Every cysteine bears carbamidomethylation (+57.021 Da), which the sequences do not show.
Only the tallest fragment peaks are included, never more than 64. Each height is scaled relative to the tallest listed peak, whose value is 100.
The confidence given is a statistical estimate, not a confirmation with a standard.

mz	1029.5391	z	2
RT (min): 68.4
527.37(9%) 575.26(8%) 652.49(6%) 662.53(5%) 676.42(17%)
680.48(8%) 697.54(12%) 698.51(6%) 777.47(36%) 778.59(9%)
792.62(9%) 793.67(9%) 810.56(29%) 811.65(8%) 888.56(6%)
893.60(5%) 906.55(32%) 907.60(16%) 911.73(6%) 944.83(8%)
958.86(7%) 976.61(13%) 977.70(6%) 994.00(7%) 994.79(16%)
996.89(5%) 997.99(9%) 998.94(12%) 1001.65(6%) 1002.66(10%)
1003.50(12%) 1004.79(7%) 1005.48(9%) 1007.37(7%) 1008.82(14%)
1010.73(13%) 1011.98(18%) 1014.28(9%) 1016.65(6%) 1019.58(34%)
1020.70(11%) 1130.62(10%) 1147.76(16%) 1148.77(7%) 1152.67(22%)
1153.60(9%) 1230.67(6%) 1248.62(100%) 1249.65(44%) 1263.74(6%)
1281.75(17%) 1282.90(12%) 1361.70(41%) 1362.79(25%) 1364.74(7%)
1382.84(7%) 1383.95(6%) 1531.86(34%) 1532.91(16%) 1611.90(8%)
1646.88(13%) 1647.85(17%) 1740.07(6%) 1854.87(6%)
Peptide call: IGQIDGLITQLETTQQDGK, very strong
Modifications: none; Precursor error: -0.2 ppm; Matched intensity: 75%; Backbone bonds with an ion: 14 of 18; From protein: Mitochondrial proton/calcium exchanger protein (Letm1, Q9Z2I0); Termini: one end was not made by the enzyme; Order not shown by the fragments: I1-G2, Q3-I4, G6-L7, G18-K19
Matched peaks: 527.37: b5, 575.26: y5, 676.42: y6, 680.48: b7-17, 697.54: b7, 698.51: b7 isotope, 777.47: y7, 778.59: y7 isotope, 792.62: b8-18, 810.56: b8, 811.65: b8 isotope, 888.56: y8-18, 893.60: b9-18, 906.55: y8, 907.60: y8 isotope, 911.73: b9, 944.83: y17^2+, 1001.65: y9-18, 1019.58: y9, 1130.62: y10-17, 1147.76: y10, 1148.77: y10 isotope, 1152.67: b11, 1153.60: b11 isotope, 1230.67: y11-18, 1248.62: y11, 1249.65: y11 isotope, 1263.74: b12-18, 1281.75: b12, 1282.90: b12 isotope, 1361.70: y12, 1362.79: y12 isotope, 1364.74: b13-18, 1382.84: b13, 1383.95: b13 isotope, 1531.86: y14, 1532.91: y14 isotope, 1611.90: b15, 1646.88: y15, 1740.07: b16, 1854.87: b17

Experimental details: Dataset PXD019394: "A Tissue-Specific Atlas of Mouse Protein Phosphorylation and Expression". Species: Mus musculus. Conditions of this sample: run type: fraction series; material: brain; extract: whole proteome, in-gel tryptic digest; fraction: 6. The peptides result from digestion with trypsin. Precursors were fragmented using CID; instrument: LTQ Orbitrap. Fragment m/z values are accurate only to about 0.5.